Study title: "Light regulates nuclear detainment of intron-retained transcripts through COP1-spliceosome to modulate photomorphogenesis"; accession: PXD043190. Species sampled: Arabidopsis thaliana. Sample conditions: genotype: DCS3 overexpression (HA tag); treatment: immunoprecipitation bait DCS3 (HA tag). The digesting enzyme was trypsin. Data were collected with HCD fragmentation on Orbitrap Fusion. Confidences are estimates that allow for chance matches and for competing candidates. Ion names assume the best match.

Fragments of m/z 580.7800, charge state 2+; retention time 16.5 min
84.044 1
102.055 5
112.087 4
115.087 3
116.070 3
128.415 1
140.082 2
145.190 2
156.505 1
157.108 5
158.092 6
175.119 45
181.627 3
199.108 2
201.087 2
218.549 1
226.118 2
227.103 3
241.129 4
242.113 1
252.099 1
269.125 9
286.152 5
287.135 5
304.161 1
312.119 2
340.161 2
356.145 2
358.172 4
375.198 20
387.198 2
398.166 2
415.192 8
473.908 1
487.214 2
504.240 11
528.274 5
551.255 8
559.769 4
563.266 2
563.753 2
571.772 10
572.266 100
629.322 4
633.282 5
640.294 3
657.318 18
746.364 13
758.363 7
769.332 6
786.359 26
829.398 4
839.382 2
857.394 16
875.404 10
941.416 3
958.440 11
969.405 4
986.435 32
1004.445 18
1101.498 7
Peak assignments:
84.044: Imm-E-H2O
102.055: Imm-E
112.087: Imm-R-NH3
157.108: y1-H2O
158.092: y1-NH3
175.119: y1
201.087: int(EA)
269.125: b2-NH3
286.152: b2
287.135: y2-NH3
304.161: y2
358.172: y3-NH3
375.198: y3
387.198: a3
398.166: b3-NH3
415.192: b3
487.214: y4-NH3
504.240: y4
528.274: b4
571.772: precursor-H2O++
572.266: precursor-NH3++
629.322: a5
633.282: y5
640.294: b5-NH3
657.318: b5
746.364: y6
758.363: a6
769.332: b6-NH3
786.359: b6
829.398: a7
839.382: b7-H2O
857.394: b7
875.404: y7
958.440: a8
969.405: b8-NH3
986.435: b8
1004.445: y8
Peptide: REEIEEAER - 0.99
Molecular formula: C46H77N15O20; Error: -1.3 ppm; Explained intensity: 87%; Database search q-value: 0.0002; Residues the ladder does not order: none